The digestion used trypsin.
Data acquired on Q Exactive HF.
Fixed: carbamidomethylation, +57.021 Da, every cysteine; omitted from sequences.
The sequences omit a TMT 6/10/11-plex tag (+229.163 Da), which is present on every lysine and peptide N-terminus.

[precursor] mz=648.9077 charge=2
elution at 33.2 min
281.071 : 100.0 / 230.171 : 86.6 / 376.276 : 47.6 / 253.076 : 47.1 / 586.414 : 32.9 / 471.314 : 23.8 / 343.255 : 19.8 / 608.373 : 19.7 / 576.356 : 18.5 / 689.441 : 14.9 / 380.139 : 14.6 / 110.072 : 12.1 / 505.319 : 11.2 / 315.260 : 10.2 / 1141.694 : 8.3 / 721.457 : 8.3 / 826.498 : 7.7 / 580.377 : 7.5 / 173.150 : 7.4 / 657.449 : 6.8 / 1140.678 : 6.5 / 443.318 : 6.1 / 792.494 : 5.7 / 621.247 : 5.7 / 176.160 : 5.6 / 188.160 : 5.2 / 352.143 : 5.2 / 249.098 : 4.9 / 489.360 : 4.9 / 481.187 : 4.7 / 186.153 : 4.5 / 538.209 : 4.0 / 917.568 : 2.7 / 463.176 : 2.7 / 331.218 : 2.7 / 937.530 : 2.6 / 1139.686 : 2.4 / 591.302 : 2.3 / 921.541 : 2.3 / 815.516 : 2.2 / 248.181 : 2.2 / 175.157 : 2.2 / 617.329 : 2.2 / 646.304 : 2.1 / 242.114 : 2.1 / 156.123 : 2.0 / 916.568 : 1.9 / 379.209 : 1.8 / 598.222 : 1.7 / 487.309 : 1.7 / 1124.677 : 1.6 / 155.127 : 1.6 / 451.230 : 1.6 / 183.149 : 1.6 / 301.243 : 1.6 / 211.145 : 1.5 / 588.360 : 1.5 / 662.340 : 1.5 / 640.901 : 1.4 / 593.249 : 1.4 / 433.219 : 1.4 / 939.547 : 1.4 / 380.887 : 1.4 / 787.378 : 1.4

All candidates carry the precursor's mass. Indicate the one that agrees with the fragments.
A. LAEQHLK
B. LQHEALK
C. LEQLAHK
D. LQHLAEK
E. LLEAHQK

Option: D; peptide: LQHLAEK. The counts of b and y ions that match are 4 for A, 8 for B, 3 for C, 11 for D and 3 for E.

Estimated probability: 99%
Ions assigned: imm(H) = 110.07; intact tag = 230.17; a1 = 315.26; b1 = 343.26; y1 = 376.28; int(QHL) = 379.21; a2 = 443.32; int(HLAE) = 451.23; b2 = 471.31; y2-H2O = 487.31; y2 = 505.32; y3 = 576.36; a3 = 580.38; b3 = 608.37; y4 = 689.44; b4 = 721.46; b5 = 792.49; y5 = 826.50; b6 = 921.54; y6-NH3 = 937.53